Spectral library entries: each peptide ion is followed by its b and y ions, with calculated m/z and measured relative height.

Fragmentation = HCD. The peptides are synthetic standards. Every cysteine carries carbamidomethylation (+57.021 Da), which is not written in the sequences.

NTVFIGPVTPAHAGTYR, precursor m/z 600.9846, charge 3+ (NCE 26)
175.119 -- 1 (y1)
216.098 -- 18 (b2)
315.166 -- 15 (b3)
338.182 -- 1 (y2)
352.677 -- 1 (y6++)
436.722 -- 8 (y8++)
462.235 -- 10 (b4)
487.246 -- 11 (y9++)
496.251 -- 3 (y4)
567.289 -- 4 (y5)
575.319 -- 2 (b5)
585.307 -- 32 (y11++)
613.817 -- 100 (y12++)
632.340 -- 1 (b6)
670.359 -- 41 (y13++)
704.347 -- 2 (y6)
743.894 -- 74 (y14++)
775.385 -- 3 (y7)
793.428 -- 25 (y15++)
872.437 -- 30 (y8)
973.485 -- 9 (y9)
1072.553 -- 2 (y10)
1169.606 -- 3 (y11)
1226.628 -- 6 (y12)
1339.712 -- 1 (y13)

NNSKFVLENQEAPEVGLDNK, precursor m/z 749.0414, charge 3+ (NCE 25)
147.113 -- 5 (y1)
229.093 -- 8 (b2)
261.156 -- 5 (y2)
376.183 -- 5 (y3)
436.230 -- 43 (y8++)
466.745 -- 2 (b8++)
471.748 -- 10 (y9++)
489.267 -- 2 (y4)
523.767 -- 11 (b9++)
546.288 -- 17 (y5)
587.796 -- 20 (b10++)
591.289 -- 7 (b5)
600.299 -- 3 (y11++)
645.357 -- 13 (y6)
652.318 -- 30 (b11++)
657.320 -- 5 (y12++)
687.836 -- 10 (b12++)
690.357 -- 17 (b6)
774.399 -- 4 (y7)
800.884 -- 3 (b14++)
803.441 -- 18 (b7)
871.452 -- 100 (y8)
901.452 -- 2 (y16++)
932.484 -- 15 (b8)
942.489 -- 42 (y9)
1009.015 -- 4 (y18++)
1046.526 -- 6 (b9)
1071.532 -- 24 (y10)
1174.585 -- 3 (b10)
1199.590 -- 2 (y11)
1303.628 -- 3 (b11)
1374.665 -- 9 (b12)

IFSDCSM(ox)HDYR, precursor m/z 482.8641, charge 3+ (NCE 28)
175.119 -- 13 (y1)
261.160 -- 16 (b2)
338.182 -- 86 (y2)
453.209 -- 13 (y3)
550.200 -- 16 (y8++)
590.268 -- 13 (y4)
593.716 -- 100 (y9++)
636.737 -- 5 (b10++)
667.250 -- 58 (y10++)
737.304 -- 6 (y5)
824.336 -- 7 (y6)
1099.393 -- 3 (y8)